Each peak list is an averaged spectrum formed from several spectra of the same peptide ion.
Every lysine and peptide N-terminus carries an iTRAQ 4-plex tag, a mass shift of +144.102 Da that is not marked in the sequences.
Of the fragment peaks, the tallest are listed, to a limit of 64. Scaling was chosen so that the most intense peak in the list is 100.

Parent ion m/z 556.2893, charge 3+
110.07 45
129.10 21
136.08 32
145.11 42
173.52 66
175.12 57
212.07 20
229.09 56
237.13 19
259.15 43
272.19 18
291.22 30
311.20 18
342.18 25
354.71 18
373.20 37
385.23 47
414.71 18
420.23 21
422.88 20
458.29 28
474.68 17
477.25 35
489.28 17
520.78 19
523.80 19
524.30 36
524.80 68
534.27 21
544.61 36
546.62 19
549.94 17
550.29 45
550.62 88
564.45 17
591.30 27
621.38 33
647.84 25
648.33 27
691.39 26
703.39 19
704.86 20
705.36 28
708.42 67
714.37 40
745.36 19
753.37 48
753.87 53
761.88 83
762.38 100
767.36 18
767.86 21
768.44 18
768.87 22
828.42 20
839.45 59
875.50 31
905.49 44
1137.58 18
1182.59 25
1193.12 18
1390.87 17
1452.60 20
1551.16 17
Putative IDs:
1. NNLNNNMSSSKR - 0.99
Mods: only the fixed ones
Calculated mass: 1665.8460 Da
Cleavages seen: 9 of 11
Fragment assignments:
110.07 45 unassigned
129.10 21 unassigned
136.08 32 unassigned
145.11 42 cleaved tag
173.52 66 unassigned
175.12 57 y1
212.07 20 unassigned
229.09 56 unassigned
237.13 19 unassigned
259.15 43 b1
272.19 18 unassigned
291.22 30 unassigned
311.20 18 y4^2+
342.18 25 NLN internal
354.71 18 y5^2+
373.20 37 b2
385.23 47 unassigned
414.71 18 unassigned
420.23 21 y6^2+
422.88 20 unassigned
458.29 28 a3
474.68 17 unassigned
477.25 35 y7^2+
489.28 17 unassigned
520.78 19 unassigned
523.80 19 unassigned
524.30 36 unassigned
524.80 68 unassigned
534.27 21 y8^2+
544.61 36 unassigned
546.62 19 unassigned
549.94 17 unassigned
550.29 45 precursor-H2O^3+
550.62 88 precursor-NH3^3+
564.45 17 unassigned
591.30 27 y9^2+
621.38 33 y4
647.84 25 y10^2+
648.33 27 y10^2+ iso1
691.39 26 y5-NH3
703.39 19 unassigned
704.86 20 y11^2+
705.36 28 y11^2+ iso1
708.42 67 y5
714.37 40 b5
745.36 19 unassigned
753.37 48 unassigned
753.87 53 unassigned
761.88 83 unassigned
762.38 100 unassigned
767.36 18 unassigned
767.86 21 unassigned
768.44 18 unassigned
768.87 22 unassigned
828.42 20 unassigned
839.45 59 y6
875.50 31 unassigned
905.49 44 unassigned
1137.58 18 unassigned
1182.59 25 unassigned
1193.12 18 unassigned
1390.87 17 unassigned
1452.60 20 unassigned
1551.16 17 unassigned

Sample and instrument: Material from Plasmodium falciparum was analysed. Acquired with HCD fragmentation.